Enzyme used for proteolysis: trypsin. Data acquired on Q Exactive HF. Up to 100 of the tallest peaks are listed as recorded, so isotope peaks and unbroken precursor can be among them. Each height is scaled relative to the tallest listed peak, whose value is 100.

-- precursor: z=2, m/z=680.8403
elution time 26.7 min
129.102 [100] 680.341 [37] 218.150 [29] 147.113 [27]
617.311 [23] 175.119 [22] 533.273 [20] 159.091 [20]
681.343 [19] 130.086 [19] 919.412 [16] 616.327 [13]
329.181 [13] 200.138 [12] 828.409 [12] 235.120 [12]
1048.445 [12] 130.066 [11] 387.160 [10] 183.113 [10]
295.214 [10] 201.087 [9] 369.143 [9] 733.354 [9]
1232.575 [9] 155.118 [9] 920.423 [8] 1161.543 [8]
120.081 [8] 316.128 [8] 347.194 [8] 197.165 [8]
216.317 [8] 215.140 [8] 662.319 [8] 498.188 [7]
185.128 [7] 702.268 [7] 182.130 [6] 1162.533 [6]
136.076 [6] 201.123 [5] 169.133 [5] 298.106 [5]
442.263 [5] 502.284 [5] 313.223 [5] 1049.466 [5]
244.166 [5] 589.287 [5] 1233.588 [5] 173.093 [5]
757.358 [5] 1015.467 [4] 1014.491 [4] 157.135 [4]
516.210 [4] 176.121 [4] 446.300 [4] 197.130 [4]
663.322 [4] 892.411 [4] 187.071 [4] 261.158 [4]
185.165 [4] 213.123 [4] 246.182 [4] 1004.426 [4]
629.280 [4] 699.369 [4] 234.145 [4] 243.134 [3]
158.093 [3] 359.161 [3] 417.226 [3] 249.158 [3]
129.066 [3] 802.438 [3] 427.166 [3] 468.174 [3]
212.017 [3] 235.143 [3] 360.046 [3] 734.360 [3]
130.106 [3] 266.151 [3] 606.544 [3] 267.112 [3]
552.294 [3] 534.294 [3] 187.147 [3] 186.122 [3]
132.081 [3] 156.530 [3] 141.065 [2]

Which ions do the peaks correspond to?
ion	m/z
y1-H2O	129.10
y1-NH3	130.09
y1-H2O isotope	130.11
y1	147.11
immonium W	159.09
b2-H2O	182.13
b2-NH3	183.11
b2	200.14
y2-NH3	201.12
y2	218.15
b3-H2O	295.21
b3	313.22
y3-H2O	329.18
y3	347.19
b4	442.26
int(EAEW)	516.21
y4	533.27
y5	662.32
y5 isotope	663.32
b7	699.37
y6	733.35
y6 isotope	734.36
b8	828.41
y8	919.41
y8 isotope	920.42
b9	1014.49
y9	1048.45
y10	1161.54
y11	1232.58
y11 isotope	1233.59

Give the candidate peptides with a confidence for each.
KALEGEAEWEAK [very high]

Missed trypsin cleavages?
1; cleavage was missed after K1.